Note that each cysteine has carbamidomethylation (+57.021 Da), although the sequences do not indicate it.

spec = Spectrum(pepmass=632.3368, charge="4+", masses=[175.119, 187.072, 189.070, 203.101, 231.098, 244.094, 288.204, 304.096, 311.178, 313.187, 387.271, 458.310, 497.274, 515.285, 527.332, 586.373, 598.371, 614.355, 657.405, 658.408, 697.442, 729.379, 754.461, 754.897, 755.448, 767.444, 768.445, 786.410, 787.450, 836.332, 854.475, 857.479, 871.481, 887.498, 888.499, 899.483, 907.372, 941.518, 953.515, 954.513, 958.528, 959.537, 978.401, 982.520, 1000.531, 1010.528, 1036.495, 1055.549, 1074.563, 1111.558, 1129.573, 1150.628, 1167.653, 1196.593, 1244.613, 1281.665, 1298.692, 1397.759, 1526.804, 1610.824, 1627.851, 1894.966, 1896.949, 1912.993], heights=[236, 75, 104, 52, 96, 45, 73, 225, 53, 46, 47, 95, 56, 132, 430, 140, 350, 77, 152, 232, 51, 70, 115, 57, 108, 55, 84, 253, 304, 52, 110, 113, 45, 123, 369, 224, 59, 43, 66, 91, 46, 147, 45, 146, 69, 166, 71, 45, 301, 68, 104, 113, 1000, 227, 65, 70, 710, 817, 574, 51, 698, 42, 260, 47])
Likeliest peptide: KAESVVDGLTEVMPGRPTPLHHR (very high, 99%)
Bonds covered: 11 of 22
Protein: Ferritin-like domain-containing protein (SRIMR7_27815, A0ABY3Z868)
Position in protein: 151-173
Taxon: Streptomyces rimosus
Neutral mass: 2525.318 Da
Stretches of unproven order: K1-V5, P14-R16, P17-H22
Peak identities: 175.119: y1 | 203.101: internal TE-CO | 231.098: internal TE | 497.274: b5-H2O | 515.285: b5 | 614.355: b6 | 729.379: b7 | 754.897: y13-H2O^2 | 786.410: b8 | 857.479: y7 | 899.483: b9 | 982.520: b10-H2O | 1000.531: b10 | 1111.558: b11-H2O | 1129.573: b11 | 1150.628: y10-NH3 | 1167.653: y10 | 1281.665: y11-NH3 | 1298.692: y11 | 1397.759: y12 | 1526.804: y13 | 1610.824: y14-NH3 | 1627.851: y14 | 1894.966: y17-H2O | 1912.993: y17

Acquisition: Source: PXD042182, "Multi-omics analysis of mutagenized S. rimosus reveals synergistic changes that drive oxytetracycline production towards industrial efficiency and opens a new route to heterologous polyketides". Source species: Streptomyces rimosus subsp. rimosus. Sample details: material: cells. Enzyme used for proteolysis: trypsin. Source instrument: Q Exactive HF. Charge deconvolution was applied to those fragments whose charge was readable.